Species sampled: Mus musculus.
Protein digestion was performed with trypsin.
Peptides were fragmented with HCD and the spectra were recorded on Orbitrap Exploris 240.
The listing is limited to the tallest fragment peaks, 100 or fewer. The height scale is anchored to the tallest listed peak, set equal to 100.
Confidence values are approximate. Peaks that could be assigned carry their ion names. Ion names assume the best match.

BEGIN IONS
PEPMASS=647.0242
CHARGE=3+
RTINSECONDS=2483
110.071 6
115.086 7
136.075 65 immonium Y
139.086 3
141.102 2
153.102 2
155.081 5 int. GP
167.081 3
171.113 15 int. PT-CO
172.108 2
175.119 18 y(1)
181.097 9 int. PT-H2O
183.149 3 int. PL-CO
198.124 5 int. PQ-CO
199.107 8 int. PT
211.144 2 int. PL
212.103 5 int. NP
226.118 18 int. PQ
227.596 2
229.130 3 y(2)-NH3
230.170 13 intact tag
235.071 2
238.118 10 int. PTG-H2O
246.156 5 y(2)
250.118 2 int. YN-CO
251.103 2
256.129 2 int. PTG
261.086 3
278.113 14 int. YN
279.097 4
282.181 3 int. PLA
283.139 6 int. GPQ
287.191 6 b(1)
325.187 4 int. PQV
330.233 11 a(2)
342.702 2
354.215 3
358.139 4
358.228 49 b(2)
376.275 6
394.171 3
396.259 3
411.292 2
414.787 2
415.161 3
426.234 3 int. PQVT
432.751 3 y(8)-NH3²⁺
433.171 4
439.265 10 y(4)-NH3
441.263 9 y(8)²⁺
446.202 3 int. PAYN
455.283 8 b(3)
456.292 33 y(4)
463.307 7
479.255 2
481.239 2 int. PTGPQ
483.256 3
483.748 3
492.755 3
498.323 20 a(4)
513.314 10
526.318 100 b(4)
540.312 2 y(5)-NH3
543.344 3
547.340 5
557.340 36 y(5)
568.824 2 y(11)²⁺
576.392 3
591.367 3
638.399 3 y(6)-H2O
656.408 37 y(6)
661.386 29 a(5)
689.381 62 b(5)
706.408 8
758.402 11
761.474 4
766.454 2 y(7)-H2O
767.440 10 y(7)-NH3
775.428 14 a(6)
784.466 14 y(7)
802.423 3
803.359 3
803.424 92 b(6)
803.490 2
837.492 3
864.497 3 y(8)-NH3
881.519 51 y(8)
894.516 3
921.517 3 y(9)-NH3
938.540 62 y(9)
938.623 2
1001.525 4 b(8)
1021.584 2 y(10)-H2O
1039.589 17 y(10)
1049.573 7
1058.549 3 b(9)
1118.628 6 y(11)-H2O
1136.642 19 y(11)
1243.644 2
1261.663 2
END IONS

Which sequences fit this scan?
[+229.1629]-GAPAYNPTGPQVTPLAR
Estimated confidence: very strong, 99%